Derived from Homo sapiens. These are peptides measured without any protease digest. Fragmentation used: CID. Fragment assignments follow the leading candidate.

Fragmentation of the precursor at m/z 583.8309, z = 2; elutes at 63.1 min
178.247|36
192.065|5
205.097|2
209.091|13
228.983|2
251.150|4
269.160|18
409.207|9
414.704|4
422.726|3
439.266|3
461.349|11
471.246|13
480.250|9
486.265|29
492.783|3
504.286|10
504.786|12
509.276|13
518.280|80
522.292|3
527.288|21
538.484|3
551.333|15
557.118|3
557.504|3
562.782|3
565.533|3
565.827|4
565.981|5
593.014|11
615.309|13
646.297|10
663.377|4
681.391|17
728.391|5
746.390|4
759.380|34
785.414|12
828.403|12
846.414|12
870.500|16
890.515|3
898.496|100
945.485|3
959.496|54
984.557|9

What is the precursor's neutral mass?
Neutral mass: 1165.647 Da; formula: (m/z − 1.00728) × 2.

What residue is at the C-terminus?
The residue is leucine or isoleucine (L/I).

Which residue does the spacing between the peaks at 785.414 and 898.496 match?
The two peaks differ by 113.082; this matches leucine or isoleucine (L/I), residue mass 113.084.

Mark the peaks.
898.496 [b8]; 518.280 [b9 2+]; 486.265 [b4]; 269.160 [y2]; 681.391 [y6]; 870.500 [a8]; 509.276 [b9-H2O 2+]; 615.309 [b5]; 471.246 [internal LDEL]; 785.414 [b7]; 728.391 [b6]; 663.377 [y6-H2O]; 251.150 [y2-H2O]; 439.266 [y4]

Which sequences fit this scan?
RTLDELGIHL (99%)

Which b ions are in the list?
b4, b5, b6, b7, b8 and b9.